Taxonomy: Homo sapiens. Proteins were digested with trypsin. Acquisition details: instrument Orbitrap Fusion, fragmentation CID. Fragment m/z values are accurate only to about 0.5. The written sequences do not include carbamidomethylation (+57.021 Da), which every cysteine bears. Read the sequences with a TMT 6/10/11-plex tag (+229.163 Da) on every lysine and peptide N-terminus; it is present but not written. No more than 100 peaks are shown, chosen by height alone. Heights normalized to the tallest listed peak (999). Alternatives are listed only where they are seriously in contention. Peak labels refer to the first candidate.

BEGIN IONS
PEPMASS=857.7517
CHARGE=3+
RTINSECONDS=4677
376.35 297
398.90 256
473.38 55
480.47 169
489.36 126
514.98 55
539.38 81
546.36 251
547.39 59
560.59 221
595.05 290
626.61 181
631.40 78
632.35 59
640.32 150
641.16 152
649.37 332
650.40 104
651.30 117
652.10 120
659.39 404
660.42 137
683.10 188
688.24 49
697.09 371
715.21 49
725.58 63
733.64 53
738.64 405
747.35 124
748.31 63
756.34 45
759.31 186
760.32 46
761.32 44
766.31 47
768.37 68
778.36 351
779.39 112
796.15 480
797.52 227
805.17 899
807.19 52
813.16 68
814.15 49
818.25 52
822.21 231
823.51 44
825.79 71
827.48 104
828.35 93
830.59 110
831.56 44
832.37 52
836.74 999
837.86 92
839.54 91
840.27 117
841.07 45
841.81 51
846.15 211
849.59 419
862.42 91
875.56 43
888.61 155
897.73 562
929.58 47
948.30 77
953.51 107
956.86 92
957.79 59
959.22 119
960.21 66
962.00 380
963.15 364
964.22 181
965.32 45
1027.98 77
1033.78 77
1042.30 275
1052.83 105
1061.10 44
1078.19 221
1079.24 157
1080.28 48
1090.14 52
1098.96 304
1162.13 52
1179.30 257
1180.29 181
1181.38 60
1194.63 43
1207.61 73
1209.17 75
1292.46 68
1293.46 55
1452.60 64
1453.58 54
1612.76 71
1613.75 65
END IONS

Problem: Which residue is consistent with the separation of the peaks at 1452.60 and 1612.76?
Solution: Subtraction gives 160.16, which matches the residue mass of cysteine (C) with carbamidomethylation (160.03).

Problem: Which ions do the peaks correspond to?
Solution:
376.35  y1
398.90  b6²⁺
480.47  b7²⁺
489.36  y2
546.36  b4
547.39  b4+i
560.59  b8²⁺
640.32  b9²⁺
649.37  y3
650.40  y3+i
659.39  b5
660.42  b5+i
697.09  b10²⁺
738.64  b11-H2O²⁺
747.35  b11²⁺
778.36  y4
779.39  y4+i
796.15  b12-H2O²⁺ or b6
805.17  b12²⁺
832.37  y5-NH3
849.59  y5
888.61  y12²⁺ or b14-H2O²⁺
897.73  b14²⁺
956.86  y13²⁺
962.00  b15²⁺
1042.30  b16²⁺
1098.96  b17²⁺
1452.60  y10
1453.58  y10+i
1612.76  y11
1613.75  y11+i

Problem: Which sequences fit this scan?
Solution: GSTALHYCCLTDNAECLK (99%)

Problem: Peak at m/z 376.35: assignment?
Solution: m/z 376.35 is identified as y1, representing the last residue (K), charge 1+.

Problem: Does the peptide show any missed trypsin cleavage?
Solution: Missed cleavages: none.

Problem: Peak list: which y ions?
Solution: y1, y2, y3, y4, y5, y10, y11 and y13.